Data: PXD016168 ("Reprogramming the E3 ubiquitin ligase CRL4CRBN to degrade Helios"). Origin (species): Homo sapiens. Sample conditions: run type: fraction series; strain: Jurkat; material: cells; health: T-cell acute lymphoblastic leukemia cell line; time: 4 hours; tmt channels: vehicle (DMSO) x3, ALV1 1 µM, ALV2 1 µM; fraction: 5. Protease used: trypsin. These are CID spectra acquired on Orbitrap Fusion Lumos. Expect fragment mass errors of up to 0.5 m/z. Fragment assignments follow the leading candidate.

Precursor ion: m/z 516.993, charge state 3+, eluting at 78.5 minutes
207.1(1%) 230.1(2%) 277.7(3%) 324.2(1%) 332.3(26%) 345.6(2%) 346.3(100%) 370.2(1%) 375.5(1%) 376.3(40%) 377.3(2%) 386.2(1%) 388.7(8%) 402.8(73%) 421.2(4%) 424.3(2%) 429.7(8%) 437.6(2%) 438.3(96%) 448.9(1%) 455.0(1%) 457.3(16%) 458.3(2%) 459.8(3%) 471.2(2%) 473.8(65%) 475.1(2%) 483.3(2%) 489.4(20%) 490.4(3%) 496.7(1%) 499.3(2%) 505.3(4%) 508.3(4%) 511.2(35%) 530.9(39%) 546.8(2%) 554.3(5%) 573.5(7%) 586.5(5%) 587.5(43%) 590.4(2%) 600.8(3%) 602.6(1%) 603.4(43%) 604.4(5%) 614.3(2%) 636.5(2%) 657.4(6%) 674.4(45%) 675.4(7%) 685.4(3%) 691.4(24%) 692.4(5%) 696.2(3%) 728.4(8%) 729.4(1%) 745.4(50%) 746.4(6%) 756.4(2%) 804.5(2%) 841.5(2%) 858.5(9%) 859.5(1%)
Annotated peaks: 376.3: y1 +K[+229.1629]; 489.4: y2 +L; 603.4: y3 +N; 674.4: y4 +A; 745.4: y5 +A; 858.5: y6 +L; 457.3: b2 +[+229.1629]-NI; 554.3: b3 +P; 691.4: b4 +H; 346.3: b4^2; 804.5: b5 +L; 438.3: b6^2 +A; 473.8: b7^2 +A; 530.9: b8^2 +N; 587.5: b9^2 +L; 657.4: y4-NH3; 728.4: y5-NH3; 402.8: b5^2 or y9^3; 511.2: p-H2O^3; 377.3: y1 isotope; 458.3: b2 isotope; 490.4: y2 isotope; 604.4: y3 isotope; 675.4: y4 isotope; 692.4: b4 isotope; 729.4: y5-NH3 isotope; 746.4: y5 isotope; 859.5: y6 isotope
Candidates, best first:
  [+229.1629]-NIPHLAANLK[+229.1629], probability 0.99
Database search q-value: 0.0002
Source protein: HAUS augmin-like complex subunit 2 (HAUS2, Q9NVX0)
Location: 155-164
Precursor neutral mass: 1547.957 Da
Residues whose order the peaks leave open: N1-I2